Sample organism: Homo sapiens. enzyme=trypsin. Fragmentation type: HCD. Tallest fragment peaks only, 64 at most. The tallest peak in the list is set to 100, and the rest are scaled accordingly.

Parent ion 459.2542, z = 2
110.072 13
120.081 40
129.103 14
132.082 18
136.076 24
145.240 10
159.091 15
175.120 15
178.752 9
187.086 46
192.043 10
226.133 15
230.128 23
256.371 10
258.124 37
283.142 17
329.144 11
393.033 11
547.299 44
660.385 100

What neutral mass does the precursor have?
Take the m/z, subtract 1.00728, multiply what remains by 2, and you get 916.494 Da.

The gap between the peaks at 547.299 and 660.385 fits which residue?
The observed gap, 113.086, agrees with the residue mass of leucine or isoleucine (L/I), 113.084.

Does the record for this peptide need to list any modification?
Modifications to report: none.

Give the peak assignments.
175.120 is y1 | 547.299 is y4 | 660.385 is y5 | 258.124 is b2 | 230.128 is a2 | 159.091 is immonium W

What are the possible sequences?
{"WALSVWR": 0.85, "WAVERTR": 0.05}
The fragments do not clearly separate these candidates.